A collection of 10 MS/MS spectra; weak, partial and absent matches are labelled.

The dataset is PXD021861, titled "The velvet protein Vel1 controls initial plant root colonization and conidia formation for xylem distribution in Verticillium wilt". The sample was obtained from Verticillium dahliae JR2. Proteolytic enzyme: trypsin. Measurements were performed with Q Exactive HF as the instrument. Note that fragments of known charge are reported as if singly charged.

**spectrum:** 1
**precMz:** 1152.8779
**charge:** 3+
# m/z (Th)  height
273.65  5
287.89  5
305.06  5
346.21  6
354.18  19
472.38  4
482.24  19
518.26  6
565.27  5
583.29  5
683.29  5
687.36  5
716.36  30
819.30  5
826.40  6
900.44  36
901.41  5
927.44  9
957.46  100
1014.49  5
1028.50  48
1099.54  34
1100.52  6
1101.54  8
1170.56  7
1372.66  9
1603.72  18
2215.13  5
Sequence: VTVEWAN[+0.9840]GGVSGSSGDVPQQQTTAAAGPSPTGDAQK [leaning, 75%]
Peaks accounted for:
* 346.21 = y3
* 518.26 = y5
* 716.36 = y7
* 900.44 = y9
* 957.46 = y10
* 1028.50 = y11
* 1099.54 = y12
* 1372.66 = y15
* 1014.49 = b10
* 1603.72 = b17
* 354.18 = internal PQQ
* 482.24 = internal PQQQ
* 583.29 = internal PQQQT

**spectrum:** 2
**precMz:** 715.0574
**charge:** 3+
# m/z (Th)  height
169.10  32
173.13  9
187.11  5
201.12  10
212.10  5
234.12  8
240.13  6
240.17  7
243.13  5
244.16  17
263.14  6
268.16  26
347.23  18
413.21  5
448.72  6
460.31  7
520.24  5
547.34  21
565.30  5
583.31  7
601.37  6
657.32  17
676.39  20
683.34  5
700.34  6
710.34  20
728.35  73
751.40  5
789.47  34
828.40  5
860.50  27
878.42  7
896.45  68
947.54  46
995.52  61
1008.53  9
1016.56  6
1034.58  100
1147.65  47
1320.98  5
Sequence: EGKAEAAAPAVISSALESLSIK via the M+1 peak [confident, 99%]
PTMs: none | Order taken from the database: E1-A7, S20-K22
Peaks accounted for:
* 347.23 = y3
* 460.31 = y4
* 547.34 = y5
* 676.39 = y6
* 789.47 = y7
* 860.50 = y8
* 947.54 = y9
* 1034.58 = y10
* 1147.65 = y11
* 657.32 = b7
* 728.35 = b8
* 413.21 = b9++
* 896.45 = b10
* 448.72 = b10++
* 995.52 = b11
* 1016.56 = y10-H2O
* 710.34 = b8-H2O
* 878.42 = b10-H2O
* 169.10 = internal AP
* 173.13 = internal IS-CO
* 201.12 = internal IS
* 240.13 = internal AAP
* 243.13 = internal LE
* 268.16 = internal PAV

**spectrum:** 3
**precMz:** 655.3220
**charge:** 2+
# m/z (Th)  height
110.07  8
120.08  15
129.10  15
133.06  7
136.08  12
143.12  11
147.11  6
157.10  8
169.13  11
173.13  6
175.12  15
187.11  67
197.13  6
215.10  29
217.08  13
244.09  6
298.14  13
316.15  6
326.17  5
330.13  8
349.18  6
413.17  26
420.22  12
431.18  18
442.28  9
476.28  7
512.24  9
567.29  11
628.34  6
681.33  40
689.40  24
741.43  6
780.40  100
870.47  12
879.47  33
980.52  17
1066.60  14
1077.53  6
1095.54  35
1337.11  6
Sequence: DVDTVVNFASSR [confident, 99%]
PTMs: none | Protein: ATP citrate synthase (BJF96_g365, A0A2J8D2Y1) | Termini: one end was not made by the enzyme | Order taken from the database: D1-V2
Peaks accounted for:
* 175.12 = y1
* 349.18 = y3
* 420.22 = y4
* 567.29 = y5
* 681.33 = y6
* 780.40 = y7
* 879.47 = y8
* 980.52 = y9
* 1095.54 = y10
* 215.10 = b2
* 330.13 = b3
* 431.18 = b4
* 1077.53 = y10-H2O
* 413.17 = b4-H2O
* 512.24 = b5-H2O
* 187.11 = a2
* 217.08 = internal DT
* 298.14 = internal VDT-H2O
* 316.15 = internal VDT
* 120.08 = imm. F

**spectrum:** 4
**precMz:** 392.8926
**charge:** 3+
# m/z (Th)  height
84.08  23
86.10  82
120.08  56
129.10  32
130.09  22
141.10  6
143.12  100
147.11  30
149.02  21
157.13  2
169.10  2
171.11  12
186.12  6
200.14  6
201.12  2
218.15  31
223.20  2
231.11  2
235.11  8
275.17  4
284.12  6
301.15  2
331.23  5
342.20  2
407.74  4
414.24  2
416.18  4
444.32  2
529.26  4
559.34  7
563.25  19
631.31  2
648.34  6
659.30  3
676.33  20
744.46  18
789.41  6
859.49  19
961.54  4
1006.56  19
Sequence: GLFDK[+57.0215]DLIAK [leaning, 70%]
Peaks accounted for:
* 147.11 = y1
* 218.15 = y2
* 331.23 = y3
* 444.32 = y4
* 559.34 = y5
* 744.46 = y6
* 859.49 = y7
* 1006.56 = y8
* 171.11 = b2
* 129.10 = y1-H2O
* 130.09 = y1-NH3
* 200.14 = y2-H2O
* 201.12 = y2-NH3
* 301.15 = b5-NH3++
* 143.12 = a2
* 342.20 = internal DLI
* 414.24 = internal K[+57.0215]DL
* 416.18 = internal DK[+57.0215]D
* 529.26 = internal DK[+57.0215]DL
* 563.25 = internal FDK[+57.0215]D
* 84.08 = imm. K-NH3
* 86.10 = imm. L/I
* 120.08 = imm. F

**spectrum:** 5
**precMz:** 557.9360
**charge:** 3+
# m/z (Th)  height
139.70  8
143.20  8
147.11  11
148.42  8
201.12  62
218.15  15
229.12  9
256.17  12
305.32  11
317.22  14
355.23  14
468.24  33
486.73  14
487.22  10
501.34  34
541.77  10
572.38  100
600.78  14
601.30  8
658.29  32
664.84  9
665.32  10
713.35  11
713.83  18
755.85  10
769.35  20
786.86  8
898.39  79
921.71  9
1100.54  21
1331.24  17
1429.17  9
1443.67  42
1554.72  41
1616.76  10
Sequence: VEDVEPIWTSLFAK with a calcium ion in place of two protons (+37.947 Da); the site is not settled [doubtful, 35%]
Peaks accounted for:
* 147.11 = y1
* 218.15 = y2
* 664.84 = y11++
* 1443.67 = y12
* 786.86 = y13++
* 229.12 = b2
* 713.35 = y12-H2O++
* 713.83 = y12-NH3++
* 1554.72 = y13-H2O
* 201.12 = a2

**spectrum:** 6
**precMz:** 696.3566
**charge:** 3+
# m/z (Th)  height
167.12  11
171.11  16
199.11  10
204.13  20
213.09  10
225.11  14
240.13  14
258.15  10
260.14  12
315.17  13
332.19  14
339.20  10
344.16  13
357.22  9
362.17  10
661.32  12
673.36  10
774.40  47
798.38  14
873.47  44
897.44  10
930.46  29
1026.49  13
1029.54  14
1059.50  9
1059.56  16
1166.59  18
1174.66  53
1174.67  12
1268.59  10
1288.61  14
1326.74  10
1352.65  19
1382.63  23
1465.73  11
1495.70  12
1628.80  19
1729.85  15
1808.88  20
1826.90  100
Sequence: KMPTYLADHVEQNNLQGK via the M+1 peak [fairly confident, 90%]
PTMs: none | Protein: Acetyl-CoA hydrolase (BJF96_g8443, A0A2J8D1F5) | Order taken from the database: K1-M2, A7-D8, E11-Q12, N13-L15, G17-K18
Peaks accounted for:
* 204.13 = y2
* 332.19 = y3
* 673.36 = y6
* 930.46 = y8
* 1029.54 = y9
* 1166.59 = y10
* 1352.65 = y12
* 1465.73 = y13
* 1628.80 = y14
* 1729.85 = y15
* 1826.90 = y16
* 260.14 = b2
* 315.17 = y3-NH3
* 1808.88 = y16-H2O
* 1268.59 = b11-NH3
* 171.11 = internal PT-CO
* 199.11 = internal PT
* 344.16 = internal PTY-H2O
* 362.17 = internal PTY
* 661.32 = internal PTYLAD

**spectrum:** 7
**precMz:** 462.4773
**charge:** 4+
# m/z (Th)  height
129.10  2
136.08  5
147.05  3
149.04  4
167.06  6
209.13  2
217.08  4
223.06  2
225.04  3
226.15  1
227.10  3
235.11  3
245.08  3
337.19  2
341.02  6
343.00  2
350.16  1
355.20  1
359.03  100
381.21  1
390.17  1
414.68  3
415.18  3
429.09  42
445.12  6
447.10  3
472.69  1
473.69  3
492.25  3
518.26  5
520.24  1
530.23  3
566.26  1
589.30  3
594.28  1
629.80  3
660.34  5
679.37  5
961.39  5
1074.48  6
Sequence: KPEYAALIDEAVQYAK plus a calcium ion in place of two protons (+37.947 Da), site not determined [fairly confident, 90%]
Protein: Transaldolase (BJF96_g5255, A0A444RSW9)
Peaks accounted for:
* 381.21 = y3
* 679.37 = y6
* 961.39 = y8
* 1074.48 = y9
* 594.28 = y10++
* 629.80 = y11++
* 226.15 = b2
* 355.20 = b3
* 518.26 = b4
* 589.30 = b5
* 660.34 = b6
* 129.10 = y1-H2O
* 492.25 = y4-NH3
* 414.68 = y7-H2O++
* 415.18 = y7-NH3++
* 472.69 = y8-NH3++
* 209.13 = b2-NH3
* 337.19 = b3-H2O
* 390.17 = internal PEY
* 136.08 = imm. Y

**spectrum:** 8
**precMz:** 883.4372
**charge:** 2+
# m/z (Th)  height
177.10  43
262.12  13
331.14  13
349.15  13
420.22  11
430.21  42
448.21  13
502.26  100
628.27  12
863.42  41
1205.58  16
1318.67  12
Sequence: [+57.0215]-FGSVLENVVFDPETR [tentative, 40%]
Peaks accounted for:
* 502.26 = y4
* 863.42 = y7
* 1205.58 = y10
* 1318.67 = y11
* 262.12 = b2
* 349.15 = b3
* 448.21 = b4
* 331.14 = b3-H2O
* 430.21 = b4-H2O
* 177.10 = a1
* 420.22 = a4

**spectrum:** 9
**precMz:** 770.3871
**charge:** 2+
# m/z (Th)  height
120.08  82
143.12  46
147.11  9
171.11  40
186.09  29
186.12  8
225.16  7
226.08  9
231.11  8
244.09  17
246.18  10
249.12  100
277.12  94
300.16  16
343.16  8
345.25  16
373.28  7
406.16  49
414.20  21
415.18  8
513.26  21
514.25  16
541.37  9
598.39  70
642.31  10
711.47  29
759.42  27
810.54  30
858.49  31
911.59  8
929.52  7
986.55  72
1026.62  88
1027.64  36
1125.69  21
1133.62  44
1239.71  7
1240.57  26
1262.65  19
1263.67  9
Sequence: FEEFGAVDEAVVVK via the M+1 peak [fairly confident, 90%]
PTMs: none | Protein: RRM domain-containing protein (BJF96_g7814, A0A2J8BVR1) | Order taken from the database: F1-E2, D8-V11
Peaks accounted for:
* 147.11 = y1
* 246.18 = y2
* 345.25 = y3
* 759.42 = y7
* 858.49 = y8
* 929.52 = y9
* 986.55 = y10
* 1133.62 = y11
* 1262.65 = y12
* 277.12 = b2
* 406.16 = b3
* 249.12 = a2
* 143.12 = internal AV-CO
* 171.11 = internal AV
* 300.16 = internal EAV
* 343.16 = internal GAVD
* 415.18 = internal AVDE
* 120.08 = imm. F

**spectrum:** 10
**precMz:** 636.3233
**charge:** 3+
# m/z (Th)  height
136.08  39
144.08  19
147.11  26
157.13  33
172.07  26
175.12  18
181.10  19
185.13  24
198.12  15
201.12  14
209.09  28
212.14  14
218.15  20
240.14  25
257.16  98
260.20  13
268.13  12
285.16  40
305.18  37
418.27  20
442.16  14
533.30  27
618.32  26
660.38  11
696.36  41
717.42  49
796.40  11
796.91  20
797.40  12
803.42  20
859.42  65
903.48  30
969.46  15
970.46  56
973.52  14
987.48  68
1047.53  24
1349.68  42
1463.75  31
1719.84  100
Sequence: SKDINIGMGSGEGGELTLK via the M+1 peak [fairly confident, 90%]
PTMs: none | Protein: Branched-chain-amino-acid aminotransferase (BJF96_g3844, A0AA45AN73) | Order taken from the database: S1-M8, G9-S10, G11-E12, G14-T17
Peaks accounted for:
* 147.11 = y1
* 260.20 = y2
* 660.38 = y6
* 717.42 = y7
* 903.48 = y9
* 1047.53 = y11
* 859.42 = b8
* 198.12 = b2-H2O